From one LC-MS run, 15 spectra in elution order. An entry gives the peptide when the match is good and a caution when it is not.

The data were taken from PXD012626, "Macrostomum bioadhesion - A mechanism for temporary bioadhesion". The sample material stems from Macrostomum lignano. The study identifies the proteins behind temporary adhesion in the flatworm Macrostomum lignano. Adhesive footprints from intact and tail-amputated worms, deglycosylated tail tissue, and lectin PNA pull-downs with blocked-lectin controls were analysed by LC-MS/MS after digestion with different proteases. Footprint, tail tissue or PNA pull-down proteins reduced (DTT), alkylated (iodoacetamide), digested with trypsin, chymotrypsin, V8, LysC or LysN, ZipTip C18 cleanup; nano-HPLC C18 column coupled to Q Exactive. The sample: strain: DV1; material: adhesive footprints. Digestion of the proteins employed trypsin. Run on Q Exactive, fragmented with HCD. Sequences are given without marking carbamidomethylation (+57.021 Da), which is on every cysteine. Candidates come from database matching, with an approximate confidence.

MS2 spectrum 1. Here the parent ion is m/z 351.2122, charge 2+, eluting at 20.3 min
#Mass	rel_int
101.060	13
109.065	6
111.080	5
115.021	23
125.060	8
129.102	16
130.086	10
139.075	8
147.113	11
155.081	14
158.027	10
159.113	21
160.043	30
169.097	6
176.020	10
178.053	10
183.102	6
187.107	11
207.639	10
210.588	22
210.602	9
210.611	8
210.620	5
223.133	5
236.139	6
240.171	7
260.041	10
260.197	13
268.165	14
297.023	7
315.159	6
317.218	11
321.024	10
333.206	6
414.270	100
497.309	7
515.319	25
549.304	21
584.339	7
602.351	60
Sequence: VSTPGLK [0.98]
Mods: none
Order not fixed by the main ion series: none
Fragment annotation:
129.102	y(1)-H2O
130.086	y(1)-NH3
147.113	y(1)
155.081	PG internal
159.113	a(2)
169.097	b(2)-H2O
187.107	b(2)
207.639	y(4)++
260.197	y(2)
268.165	PGL internal
317.218	y(3)
414.270	y(4)
497.309	y(5)-H2O
515.319	y(5)
584.339	y(6)-H2O
602.351	y(6)

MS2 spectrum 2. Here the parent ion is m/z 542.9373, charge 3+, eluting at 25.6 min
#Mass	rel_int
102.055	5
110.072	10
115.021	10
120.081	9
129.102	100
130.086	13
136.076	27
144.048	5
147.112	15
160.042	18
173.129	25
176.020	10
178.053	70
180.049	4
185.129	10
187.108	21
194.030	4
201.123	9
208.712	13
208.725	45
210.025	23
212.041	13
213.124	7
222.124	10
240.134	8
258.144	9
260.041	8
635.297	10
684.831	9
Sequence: KKMFETM(+15.99)TQQNPK [0.35] / KKM(+15.99)FETMTQQNPK [0.20]
Too few site-determining ions to place the modification firmly.
Fragment annotation (top candidate):
102.055	imm E
120.081	imm F
129.102	b(2)++
130.086	y(1)-NH3
147.112	y(1)
635.297	b(10)++

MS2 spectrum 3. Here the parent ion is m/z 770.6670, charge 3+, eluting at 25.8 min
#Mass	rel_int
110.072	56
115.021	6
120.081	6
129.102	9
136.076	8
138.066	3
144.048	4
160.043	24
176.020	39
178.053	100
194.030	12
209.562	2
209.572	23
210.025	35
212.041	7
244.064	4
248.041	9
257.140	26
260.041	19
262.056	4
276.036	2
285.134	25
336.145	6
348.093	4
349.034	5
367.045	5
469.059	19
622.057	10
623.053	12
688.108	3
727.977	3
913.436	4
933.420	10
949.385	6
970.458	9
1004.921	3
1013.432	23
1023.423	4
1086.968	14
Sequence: HFCGLTCNWRNCPCRSGK [0.60]
Fragment annotation:
110.072	imm H
120.081	imm F
129.102	y(1)-H2O
257.140	a(2)
285.134	b(2)
933.420	y(15)++
1004.921	y(16)-NH3++
1013.432	y(16)++
1086.968	y(17)++

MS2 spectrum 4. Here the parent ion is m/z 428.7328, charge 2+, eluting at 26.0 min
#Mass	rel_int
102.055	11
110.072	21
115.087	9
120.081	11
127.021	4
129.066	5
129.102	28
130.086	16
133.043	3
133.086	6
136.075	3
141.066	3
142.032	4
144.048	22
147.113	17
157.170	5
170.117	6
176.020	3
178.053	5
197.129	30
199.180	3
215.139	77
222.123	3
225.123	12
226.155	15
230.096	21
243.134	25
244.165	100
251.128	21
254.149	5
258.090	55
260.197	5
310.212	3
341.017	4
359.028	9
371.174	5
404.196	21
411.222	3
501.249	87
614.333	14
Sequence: ELIPCPK [0.90]
Mods: only the fixed ones
Order not fixed by the main ion series: E1-L2
Fragment annotation:
102.055	a(1)
129.102	y(1)-H2O
130.086	y(1)-NH3
133.043	imm C(cam)
147.113	y(1)
215.139	a(2)
225.123	b(2)-H2O
226.155	y(2)-H2O
230.096	PC-CO internal
243.134	b(2)
244.165	y(2)
251.128	y(4)++
258.090	PC internal
371.174	IPC internal
404.196	y(3)
501.249	y(4)
614.333	y(5)

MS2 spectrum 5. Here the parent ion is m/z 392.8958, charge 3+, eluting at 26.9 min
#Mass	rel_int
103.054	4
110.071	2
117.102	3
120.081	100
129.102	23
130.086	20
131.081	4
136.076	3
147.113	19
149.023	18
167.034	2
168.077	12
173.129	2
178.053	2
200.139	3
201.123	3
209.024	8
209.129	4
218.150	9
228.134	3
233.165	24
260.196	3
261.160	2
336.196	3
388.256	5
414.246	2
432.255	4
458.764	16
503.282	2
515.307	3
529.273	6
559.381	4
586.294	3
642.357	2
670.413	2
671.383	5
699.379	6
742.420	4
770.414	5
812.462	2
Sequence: FLLNRLDSAK [0.80]
Fragment annotation:
120.081	imm F
129.102	y(1)-H2O
130.086	y(1)-NH3
147.113	y(1)
200.139	y(2)-H2O
201.123	y(2)-NH3
218.150	y(2)
228.134	LN internal
233.165	a(2)
261.160	b(2)
336.196	y(6)-H2O++
458.764	y(8)++
515.307	y(9)++
671.383	y(6)-H2O

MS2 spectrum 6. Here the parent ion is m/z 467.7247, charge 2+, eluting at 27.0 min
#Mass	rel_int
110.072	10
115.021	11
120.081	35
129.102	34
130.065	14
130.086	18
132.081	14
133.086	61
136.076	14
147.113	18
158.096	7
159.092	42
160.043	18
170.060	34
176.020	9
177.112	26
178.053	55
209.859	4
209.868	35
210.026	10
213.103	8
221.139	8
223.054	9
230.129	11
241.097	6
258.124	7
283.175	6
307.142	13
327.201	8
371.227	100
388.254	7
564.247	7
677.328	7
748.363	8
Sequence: WALEQCK [0.95]
Mods: only the fixed ones
Order not fixed by the main ion series: E4-Q5
Fragment annotation:
129.102	y(1)-H2O
130.086	y(1)-NH3
147.113	y(1)
159.092	imm W
230.129	a(2)
258.124	b(2)
307.142	y(2)
564.247	y(4)
677.328	y(5)
748.363	y(6)

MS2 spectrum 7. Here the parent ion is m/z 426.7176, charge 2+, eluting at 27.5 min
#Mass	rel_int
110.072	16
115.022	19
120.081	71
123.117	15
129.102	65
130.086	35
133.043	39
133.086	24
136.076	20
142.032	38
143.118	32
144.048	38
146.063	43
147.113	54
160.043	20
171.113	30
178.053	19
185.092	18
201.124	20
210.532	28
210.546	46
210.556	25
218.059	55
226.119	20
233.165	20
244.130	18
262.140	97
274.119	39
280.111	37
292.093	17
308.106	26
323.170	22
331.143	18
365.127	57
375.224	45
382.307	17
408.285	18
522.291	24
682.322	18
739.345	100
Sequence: LGCFIDK [0.50] / LGCFLDK [0.50]
Leucine and isoleucine cannot be told apart here.
Fragment annotation (top candidate):
120.081	imm F
129.102	y(1)-H2O
130.086	y(1)-NH3
133.043	imm C(cam)
143.118	a(2)
147.113	y(1)
171.113	b(2)
244.130	y(2)-H2O
262.140	y(2)
331.143	b(3)
365.127	GCF internal
375.224	y(3)
522.291	y(4)
682.322	y(5)
739.345	y(6)

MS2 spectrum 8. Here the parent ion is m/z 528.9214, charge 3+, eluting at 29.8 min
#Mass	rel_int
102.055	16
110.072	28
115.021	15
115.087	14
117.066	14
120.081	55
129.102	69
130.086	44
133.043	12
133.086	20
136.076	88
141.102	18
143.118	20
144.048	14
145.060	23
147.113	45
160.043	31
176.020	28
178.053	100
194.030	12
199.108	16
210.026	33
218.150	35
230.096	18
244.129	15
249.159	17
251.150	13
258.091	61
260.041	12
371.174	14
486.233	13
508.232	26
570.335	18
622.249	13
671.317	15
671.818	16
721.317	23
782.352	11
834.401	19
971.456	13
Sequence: SGVPCIHIVCDEAK [0.99]
Mods: only the fixed ones
Order not fixed by the main ion series: S1-G2, P4-I6, C10-E12
Fragment annotation:
102.055	imm E
110.072	imm H
117.066	a(2)
129.102	y(1)-H2O
130.086	y(1)-NH3
133.043	imm C(cam)
145.060	b(2)
147.113	y(1)
218.150	y(2)
244.129	b(3)
371.174	PCI internal
486.233	y(8)++
508.232	PCIH internal
622.249	y(5)
671.317	y(11)++
671.818	y(11)++ 13C
721.317	y(6)
834.401	y(7)
971.456	y(8)

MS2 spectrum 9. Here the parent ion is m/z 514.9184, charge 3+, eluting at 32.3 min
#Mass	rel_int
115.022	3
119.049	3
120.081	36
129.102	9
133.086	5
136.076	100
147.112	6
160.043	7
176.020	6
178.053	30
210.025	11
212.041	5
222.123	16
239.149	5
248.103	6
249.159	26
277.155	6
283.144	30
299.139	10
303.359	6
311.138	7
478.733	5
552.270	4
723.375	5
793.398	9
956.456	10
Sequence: LYYFYSVRSGCK [0.90]
Mods: only the fixed ones
Order not fixed by the main ion series: L1-Y2, S6-C11
Fragment annotation:
120.081	imm F
129.102	y(1)-H2O
136.076	imm Y
147.112	y(1)
249.159	a(2)
277.155	b(2)
283.144	YF-CO internal
311.138	YF internal
478.733	y(8)++
552.270	y(9)++
793.398	y(7)
956.456	y(8)

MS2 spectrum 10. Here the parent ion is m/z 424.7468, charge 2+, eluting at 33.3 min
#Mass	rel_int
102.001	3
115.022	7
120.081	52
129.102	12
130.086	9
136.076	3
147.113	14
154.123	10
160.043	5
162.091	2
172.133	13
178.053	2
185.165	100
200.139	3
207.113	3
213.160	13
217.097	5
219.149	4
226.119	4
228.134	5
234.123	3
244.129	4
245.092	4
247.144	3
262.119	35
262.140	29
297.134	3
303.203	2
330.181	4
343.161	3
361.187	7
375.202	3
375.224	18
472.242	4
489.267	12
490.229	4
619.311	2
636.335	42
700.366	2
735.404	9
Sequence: LVFNLDK [0.98]
Mods: none
Order not fixed by the main ion series: none
Fragment annotation:
120.081	imm F
129.102	y(1)-H2O
130.086	y(1)-NH3
147.113	y(1)
185.165	a(2)
200.139	NL-CO internal
213.160	b(2)
219.149	VF-CO internal
228.134	NL internal
234.123	FN-CO internal
244.129	y(2)-H2O
247.144	VF internal
262.119	FN internal
262.140	y(2)
343.161	NLD internal
361.187	VFN internal
375.202	FNL internal
375.224	y(3)
472.242	y(4)-NH3
489.267	y(4)
490.229	FNLD internal
619.311	y(5)-NH3
636.335	y(5)
735.404	y(6)

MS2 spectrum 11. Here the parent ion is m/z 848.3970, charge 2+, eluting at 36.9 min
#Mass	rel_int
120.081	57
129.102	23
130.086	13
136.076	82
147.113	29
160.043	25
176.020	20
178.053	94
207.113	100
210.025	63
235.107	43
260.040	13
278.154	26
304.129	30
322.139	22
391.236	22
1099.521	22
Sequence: AYSFQGSCQYILMK [0.90]
Mods: only the fixed ones
Order not fixed by the main ion series: A1-Y2, F4-Q5, G6-I11
Fragment annotation:
120.081	imm F
129.102	y(1)-H2O
130.086	y(1)-NH3
136.076	imm Y
147.113	y(1)
207.113	a(2)
235.107	b(2)
278.154	y(2)
304.129	b(3)-H2O
322.139	b(3)
391.236	y(3)
1099.521	y(9)

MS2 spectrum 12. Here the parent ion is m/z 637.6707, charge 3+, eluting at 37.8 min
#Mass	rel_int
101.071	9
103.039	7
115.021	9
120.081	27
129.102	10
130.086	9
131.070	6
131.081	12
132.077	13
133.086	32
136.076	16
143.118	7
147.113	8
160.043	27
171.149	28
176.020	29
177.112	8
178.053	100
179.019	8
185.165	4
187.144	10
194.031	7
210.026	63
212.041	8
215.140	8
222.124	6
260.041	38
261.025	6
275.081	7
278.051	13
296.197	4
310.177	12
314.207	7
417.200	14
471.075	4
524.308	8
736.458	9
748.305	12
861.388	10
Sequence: SACRTDGLQSVVITLYK [0.90]
Mods: only the fixed ones
Order not fixed by the main ion series: S1-G7, Q9-V11, V12-I13, T14-L15
Fragment annotation:
101.071	imm Q
129.102	y(1)-H2O
130.086	y(1)-NH3
131.081	a(2)
136.076	imm Y
147.113	y(1)
310.177	y(2)
524.308	y(4)
736.458	y(6)
748.305	b(7)
861.388	b(8)

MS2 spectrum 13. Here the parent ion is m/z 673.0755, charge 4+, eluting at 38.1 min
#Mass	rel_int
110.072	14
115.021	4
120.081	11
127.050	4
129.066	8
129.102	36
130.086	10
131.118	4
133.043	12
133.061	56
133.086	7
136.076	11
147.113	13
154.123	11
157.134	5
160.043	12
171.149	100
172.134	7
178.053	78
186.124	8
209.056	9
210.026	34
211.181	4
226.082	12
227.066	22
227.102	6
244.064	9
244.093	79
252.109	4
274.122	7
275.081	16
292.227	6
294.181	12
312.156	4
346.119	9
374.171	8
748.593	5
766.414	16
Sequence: QDQDEYATASYQKAQAAAREGLFK [0.60]
Fragment annotation:
120.081	imm F
129.102	y(1)-H2O
130.086	y(1)-NH3
136.076	imm Y
147.113	y(1)
226.082	b(2)-H2O
227.066	b(2)-NH3
244.093	b(2)
294.181	y(2)

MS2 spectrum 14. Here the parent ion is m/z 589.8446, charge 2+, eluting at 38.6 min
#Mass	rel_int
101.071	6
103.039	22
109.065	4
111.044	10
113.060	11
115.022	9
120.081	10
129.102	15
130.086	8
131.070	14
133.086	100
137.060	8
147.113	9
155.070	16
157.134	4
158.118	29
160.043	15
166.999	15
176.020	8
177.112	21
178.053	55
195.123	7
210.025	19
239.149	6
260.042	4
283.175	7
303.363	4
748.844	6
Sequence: not identified

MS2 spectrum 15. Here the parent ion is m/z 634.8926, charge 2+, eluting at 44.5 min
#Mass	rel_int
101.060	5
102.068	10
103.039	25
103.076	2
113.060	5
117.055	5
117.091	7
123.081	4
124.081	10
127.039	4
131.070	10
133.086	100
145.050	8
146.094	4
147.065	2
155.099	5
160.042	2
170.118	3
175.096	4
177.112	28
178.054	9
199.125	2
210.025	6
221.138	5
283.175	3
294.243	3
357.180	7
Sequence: unassigned